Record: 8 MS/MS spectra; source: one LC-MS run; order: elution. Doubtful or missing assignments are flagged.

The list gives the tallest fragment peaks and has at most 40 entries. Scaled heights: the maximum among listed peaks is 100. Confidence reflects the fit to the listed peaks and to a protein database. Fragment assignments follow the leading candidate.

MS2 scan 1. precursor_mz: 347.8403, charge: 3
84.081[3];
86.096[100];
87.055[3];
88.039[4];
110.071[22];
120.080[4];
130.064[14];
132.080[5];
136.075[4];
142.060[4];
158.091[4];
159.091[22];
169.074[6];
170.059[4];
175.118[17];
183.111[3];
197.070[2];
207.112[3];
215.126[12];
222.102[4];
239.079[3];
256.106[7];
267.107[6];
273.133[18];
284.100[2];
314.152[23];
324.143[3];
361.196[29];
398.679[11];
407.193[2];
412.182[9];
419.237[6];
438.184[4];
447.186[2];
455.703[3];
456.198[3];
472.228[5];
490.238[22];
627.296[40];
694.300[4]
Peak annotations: y1 +R 175.118; y2 +W 361.196; y3 +E 490.238; y4 +H 627.296; y4^2+ 314.152; y5^2+ +W 407.193; y1-NH3 158.091; y3-H2O 472.228; y5-NH3^2+ 398.679; y6-NH3^2+ 455.703; internal HE 267.107; internal WH 324.143; internal NWH 438.184; immonium L/I 86.096; immonium N 87.055; immonium H 110.071; immonium W 159.091
Peptide: INWHEWR picked at isotope +1 (0.99)
Mods: none; Chemical formula: C49H65N15O11; Calculated monoisotopic mass: 1039.4988 Da; Bond coverage: 5 of 6; Protein: SLC25A23S (MEDL_18831, A0A8S3RCR9); Residues the ladder does not order: I1-N2

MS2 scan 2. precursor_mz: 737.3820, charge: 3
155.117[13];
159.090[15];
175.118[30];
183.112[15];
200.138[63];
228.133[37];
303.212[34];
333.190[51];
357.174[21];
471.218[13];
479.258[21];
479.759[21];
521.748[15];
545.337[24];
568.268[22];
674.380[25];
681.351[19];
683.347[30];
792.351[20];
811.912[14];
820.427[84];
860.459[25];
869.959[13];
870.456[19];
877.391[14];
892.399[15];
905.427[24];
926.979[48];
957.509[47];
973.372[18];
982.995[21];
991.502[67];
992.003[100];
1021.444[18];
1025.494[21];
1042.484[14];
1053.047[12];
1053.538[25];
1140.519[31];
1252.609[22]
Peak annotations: y1 +R 175.118; y2 +K 303.212; y4 +LE 545.337; y5 +E 674.380; y6 +W 860.459; y7 +P 957.509; y7^2+ 479.258; y13^2+ 820.427; y14^2+ +V 869.959; y15^2+ +N 926.979; y16^2+ +E 991.502; b2 +NL 228.133; b3 +E 357.174; b4 +N 471.218; b11 1252.609; y13-NH3^2+ 811.912; y16-NH3^2+ 982.995; a2 200.138; internal PGRDEK 683.347; immonium W 159.090; y7^2+ 13C 479.759; y14^2+ 13C 870.456; y16^2+ 13C 992.003
Peptide: NLENVPGRDEKPWELEKR picked at isotope +1 (0.99)
Mods: none; Chemical formula: C96H153N29O31; Calculated monoisotopic mass: 2208.1287 Da; Bond coverage: 10 of 17; Protein: NDUFB6 (MEDL_17043, A0A8S3R5L2); Residues the ladder does not order: N1-L2, P6-K11, L15-E16

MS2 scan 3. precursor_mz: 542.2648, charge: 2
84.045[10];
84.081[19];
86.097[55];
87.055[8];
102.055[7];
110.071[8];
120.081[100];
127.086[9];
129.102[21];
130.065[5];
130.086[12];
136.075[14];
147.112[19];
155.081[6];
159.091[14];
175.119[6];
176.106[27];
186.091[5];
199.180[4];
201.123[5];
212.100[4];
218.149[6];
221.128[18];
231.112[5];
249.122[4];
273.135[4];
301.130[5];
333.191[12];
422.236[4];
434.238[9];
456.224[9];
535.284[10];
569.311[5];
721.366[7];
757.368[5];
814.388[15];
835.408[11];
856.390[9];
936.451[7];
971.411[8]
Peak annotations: y1 +K 147.112; y2 +A 218.149; y4 +GF 422.236; y5 +F 569.311; y7 +GM 757.368; y8 +G 814.388; y9^2+ +P 456.224; y1-H2O 129.102; y1-NH3 130.086; y2-NH3 201.123; a2 87.055; internal GGP 212.100; immonium K-NH3 84.081; immonium F 120.081
Peptide: GGGPGGMFGFAK picked at isotope +1 (0.90)
Mods: none; Chemical formula: C49H71N13O13S; Calculated monoisotopic mass: 1081.5015 Da; Bond coverage: 7 of 11; Protein: AFG3 (MEDL_41288, A0A8S3TA38); Residues the ladder does not order: G6-M7, G9-F10

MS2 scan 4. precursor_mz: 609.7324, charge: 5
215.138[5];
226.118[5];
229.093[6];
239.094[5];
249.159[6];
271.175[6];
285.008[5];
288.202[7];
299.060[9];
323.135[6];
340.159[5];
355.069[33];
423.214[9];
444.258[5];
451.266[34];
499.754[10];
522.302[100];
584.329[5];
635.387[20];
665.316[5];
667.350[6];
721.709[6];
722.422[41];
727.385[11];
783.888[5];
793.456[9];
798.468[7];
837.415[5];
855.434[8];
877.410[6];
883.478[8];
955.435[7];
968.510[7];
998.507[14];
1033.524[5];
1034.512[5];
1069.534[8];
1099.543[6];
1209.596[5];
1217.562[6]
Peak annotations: y2 +IR 288.202; y3 +Y 451.266; y4 +A 522.302; y5 +I 635.387; y6 +S 722.422; y7 +A 793.456; b2 +NN 229.093; b6 667.350; b8 +TS 855.434; b9 +I 968.510; b20^3+ 727.385; y2-NH3 271.175; b3-NH3 340.159; b8-H2O 837.415; internal LT 215.138; internal PHVHL 584.329
Peptide: NNKPVNTSILTPHVHLLGEDAASIAYIR picked at isotope +1 (0.90)
Mods: none; Chemical formula: C135H219N39O41; Calculated monoisotopic mass: 3042.6251 Da; Bond coverage: 11 of 27; Protein: calcium/calmodulin-dependent protein kinase (MEDL_34569, A0A8S3SJZ9); Residues the ladder does not order: K3-N6, T7-S8, L10-D20, I27-R28

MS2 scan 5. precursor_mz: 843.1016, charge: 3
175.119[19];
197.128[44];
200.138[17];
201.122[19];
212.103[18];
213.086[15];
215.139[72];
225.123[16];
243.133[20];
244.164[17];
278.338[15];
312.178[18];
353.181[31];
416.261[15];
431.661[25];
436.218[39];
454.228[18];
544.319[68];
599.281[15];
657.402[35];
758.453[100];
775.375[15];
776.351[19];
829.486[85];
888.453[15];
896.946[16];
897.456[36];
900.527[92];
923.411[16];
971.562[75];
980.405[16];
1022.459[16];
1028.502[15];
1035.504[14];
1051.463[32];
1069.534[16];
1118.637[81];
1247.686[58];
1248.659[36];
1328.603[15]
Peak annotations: y1 +R 175.119; y4 +AIG 416.261; y5 +Q 544.319; y6 +I 657.402; y7 +T 758.453; y8 +A 829.486; y9 +A 900.527; y10 +A 971.562; y11 +F 1118.637; b2 +EL 243.133; y17-NH3^2+ 888.453; y20-H2O^2+ 1069.534; b2-H2O 225.123; b3-H2O 353.181; b4-H2O 454.228; a2 215.139; internal VT 201.122
Peptide: ELQTYVTSNDKEFAAATIQAIGR picked at isotope +1 (0.65); or ELQTYVTSN(deam)DKEFAAATIQAIGR (0.35)
The 1 Da shift has two readings: isotope or deamidation.

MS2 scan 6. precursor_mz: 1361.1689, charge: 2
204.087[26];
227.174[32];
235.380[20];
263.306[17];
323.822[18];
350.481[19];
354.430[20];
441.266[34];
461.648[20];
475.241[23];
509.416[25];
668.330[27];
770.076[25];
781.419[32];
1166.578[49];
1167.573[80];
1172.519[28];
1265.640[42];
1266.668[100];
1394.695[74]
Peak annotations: y6 668.330; y7 +L 781.419; y10 +QQE 1166.578; y11 +V 1265.640; b2 +LI 227.174; b4 +VD 441.266; y10 13C 1167.573
Peptide: LIVDLTSSNC(cam)SHQVQQELSSTFAR picked at isotope +1 (0.80); or LIVDLTSSNC(cam)SHQ(deam)VQQELSSTFAR (0.05); or something else (0.15)
The 1 Da shift has two readings: isotope or deamidation.
Protein: MFN2 (MEDL_27245, A0A8S3RX23)

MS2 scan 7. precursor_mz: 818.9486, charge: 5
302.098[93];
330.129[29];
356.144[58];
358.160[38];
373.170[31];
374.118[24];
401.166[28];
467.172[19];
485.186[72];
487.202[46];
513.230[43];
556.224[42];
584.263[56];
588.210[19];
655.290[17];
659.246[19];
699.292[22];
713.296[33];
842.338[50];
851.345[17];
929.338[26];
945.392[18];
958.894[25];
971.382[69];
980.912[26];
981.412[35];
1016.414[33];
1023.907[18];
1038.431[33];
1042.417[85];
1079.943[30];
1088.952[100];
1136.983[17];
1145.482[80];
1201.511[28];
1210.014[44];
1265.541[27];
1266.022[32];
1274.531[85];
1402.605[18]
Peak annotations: y4 513.230; y6 +DA 699.292; y9 +STE 1016.414; y12 +KEE 1402.605; y16^2+ 945.392; y17^2+ +A 980.912; y18^2+ +D 1038.431; y19^2+ +T 1088.952; y20^2+ +I 1145.482; y21^2+ +E 1210.014; y22^2+ +E 1274.531; y32^3+ 1201.511; b3 +IDE 358.160; b4 +E 487.202; b6 +PE 713.296; b7 +E 842.338; b8 +E 971.382; b9 +A 1042.417; y19-H2O^2+ 1079.943; y20-NH3^2+ 1136.983; y22-H2O^2+ 1265.541; y22-NH3^2+ 1266.022; internal ADD 302.098; internal EEA 330.129; internal EEP 356.144; internal DEK 373.170; internal DEE 374.118; internal VADD 401.166; internal EEPE 485.186; internal PEEEA 556.224; internal PEEEAV 655.290; y17^2+ 13C 981.412
Peptide: IDEEPEEEAVADDVEEITDADDEKKEESTEDAHDEL picked at isotope +2 (0.99)
Mods: none; Chemical formula: C166H254N40O80; Calculated monoisotopic mass: 4087.7037 Da; Bond coverage: 17 of 35; Protein: HSP90B (MEDL_30224, A0A8S3SEB5); Residues the ladder does not order: I1-E3, P5-E6, V10-V14, D21-K24, K25-E27, S28-E30, D31-A32, H33-L36

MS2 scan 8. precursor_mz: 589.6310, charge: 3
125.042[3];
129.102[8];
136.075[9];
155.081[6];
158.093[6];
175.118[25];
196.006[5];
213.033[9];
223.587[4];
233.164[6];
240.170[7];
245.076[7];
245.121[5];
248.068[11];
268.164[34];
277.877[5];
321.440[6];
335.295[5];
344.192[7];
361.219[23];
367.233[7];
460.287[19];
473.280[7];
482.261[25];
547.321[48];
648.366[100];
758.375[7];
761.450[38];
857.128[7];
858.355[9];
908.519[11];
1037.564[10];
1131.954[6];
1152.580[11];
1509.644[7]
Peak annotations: y1 +R 175.118; y3 +VS 361.219; y4 +V 460.287; y5 +S 547.321; y6 +T 648.366; y7 +L 761.450; y8 +F 908.519; y9 +E 1037.564; y10 +D 1152.580; b2 +SC(cam) 248.068; y1-NH3 158.093; y2-NH3 245.121; y3-NH3 344.192; internal PG 155.081; internal DE 245.076; internal PGI 268.164; internal PGIV 367.233; internal PGIVD 482.261
Peptide: SC(cam)PGIVDEFLTSVVSR picked at isotope +1 (0.99)
Mods: carbamidomethylation on C2; Chemical formula: C76H124N20O26S; Calculated monoisotopic mass: 1764.8716 Da; Bond coverage: 10 of 15; Protein: non-specific serine/threonine protein kinase (MEDL_63589, A0A8S3VAQ7); Residues the ladder does not order: S1-C2, P3-V6, V14-S15

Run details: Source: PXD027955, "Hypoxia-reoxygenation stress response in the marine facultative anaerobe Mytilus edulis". The sample derives from Mytilus edulis. Conditions of this sample: material: digestive gland mitochondria; extract: phosphoprotein enrichment; treatment: normoxic control. Digestion: trypsin. Tandem mass spectra were obtained on Q Exactive.